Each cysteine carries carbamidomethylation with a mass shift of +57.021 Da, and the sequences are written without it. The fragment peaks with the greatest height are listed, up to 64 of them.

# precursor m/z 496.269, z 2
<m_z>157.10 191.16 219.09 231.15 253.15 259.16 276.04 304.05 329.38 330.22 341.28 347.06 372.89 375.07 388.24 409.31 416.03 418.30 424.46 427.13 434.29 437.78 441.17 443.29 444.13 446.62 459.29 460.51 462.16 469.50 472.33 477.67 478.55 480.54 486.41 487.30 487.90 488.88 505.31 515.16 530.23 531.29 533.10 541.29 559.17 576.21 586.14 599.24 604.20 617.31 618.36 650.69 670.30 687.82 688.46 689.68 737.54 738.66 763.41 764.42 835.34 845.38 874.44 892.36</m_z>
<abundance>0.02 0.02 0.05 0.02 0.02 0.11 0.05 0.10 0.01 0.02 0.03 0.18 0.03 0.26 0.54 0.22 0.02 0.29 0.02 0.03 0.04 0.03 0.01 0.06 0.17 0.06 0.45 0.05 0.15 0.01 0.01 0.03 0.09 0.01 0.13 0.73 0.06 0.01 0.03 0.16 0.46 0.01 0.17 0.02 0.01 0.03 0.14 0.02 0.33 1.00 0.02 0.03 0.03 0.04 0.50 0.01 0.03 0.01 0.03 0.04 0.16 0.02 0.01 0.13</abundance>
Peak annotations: y4 at 388.24, y5 +A at 459.29, y6 +A at 530.23, y7 +S at 617.31, y8 +A at 688.46, y9 +F at 835.34, y9^2 at 418.30, y10 +G at 892.36, y10^2 at 446.62, b3 +VGF at 304.05, b4 +A at 375.07, b5 +S at 462.16, b6 +A at 533.10, b7 +A at 604.20, b10 +PGS at 845.38, y8-18 at 670.30, y9-18^2 at 409.31, b5-18 at 444.13, b6-18 at 515.16, b7-18 at 586.14, a3 at 276.04, a4 at 347.06, a7 at 576.21, p-18^2 at 487.30, y6+i at 531.29, y7+i at 618.36
Best candidate: VGFASAAPGSK
Probability: 0.99
PTMs: none; Intensity explained: 84%; Bond coverage: 8 of 10; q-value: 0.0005; Species: Oryza sativa; Residues whose order the peaks leave open: P8-S10

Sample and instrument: This one is from Oryza sativa. Conditions of this sample: material: undifferentiated cultured cells; extract: tryptic digest; fraction: IEF fraction 5. Proteolysis was carried out with trypsin. Instrument = LTQ Orbitrap. Fragments were measured at unit resolution, so match them within 0.5 m/z.